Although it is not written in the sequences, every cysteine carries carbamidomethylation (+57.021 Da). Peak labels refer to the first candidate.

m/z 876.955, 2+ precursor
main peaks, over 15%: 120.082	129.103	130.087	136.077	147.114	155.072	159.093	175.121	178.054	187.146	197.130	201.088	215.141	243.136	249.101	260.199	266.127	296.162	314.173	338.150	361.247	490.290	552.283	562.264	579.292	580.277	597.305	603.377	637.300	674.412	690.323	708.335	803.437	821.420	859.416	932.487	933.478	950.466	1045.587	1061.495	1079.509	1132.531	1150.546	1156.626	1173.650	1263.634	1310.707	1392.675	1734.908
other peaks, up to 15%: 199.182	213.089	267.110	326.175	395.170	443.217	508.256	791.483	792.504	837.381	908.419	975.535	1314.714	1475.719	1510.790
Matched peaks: 147.114 -> y1, 260.199 -> y2, 361.247 -> y3, 490.290 -> y4, 603.377 -> y5, 674.412 -> y6, 1045.587 -> y9, 1173.650 -> y10, 1310.707 -> y11, 1510.790 -> y13, 243.136 -> b2, 314.173 -> b3, 443.217 -> b4, 580.277 -> b5, 708.335 -> b6, 821.420 -> b7, 950.466 -> b8, 1079.509 -> b9, 1150.546 -> b10, 1263.634 -> b11, 1392.675 -> b12, 129.103 -> y1-18, 130.087 -> y1-17, 1156.626 -> y10-17, 803.437 -> y14-18^2, 296.162 -> b3-18, 562.264 -> b5-18, 690.323 -> b6-18, 1061.495 -> b9-18, 1132.531 -> b10-18, 1475.719 -> b13-18, 215.141 -> a2, 552.283 -> a5, 201.088 -> int AE, 249.101 -> int EH-18, 266.127 -> int HQ, 267.110 -> int EH, 338.150 -> int AEH, 395.170 -> int EHQ, 508.256 -> int EHQL
Peptide: EIAEHQLEEALETLK [very strong]
Elemental formula: C76H125N19O28; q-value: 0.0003; Source protein: Protein bicaudal D homolog 1 (BICD1, Q96G01); Protein positions: 225-239; Organism: Homo sapiens

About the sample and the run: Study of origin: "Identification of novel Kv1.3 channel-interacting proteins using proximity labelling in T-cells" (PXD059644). This one is from Homo sapiens. The sample: strain: Jurkat clone E6-1; material: cells; medium: RPMI-1640 with 10% FBS. The protease here was trypsin. The experiment used Q Exactive as its mass spectrometer. Peaks come from MaxQuant's processed lists, in which most multiply charged fragments are given as 1+.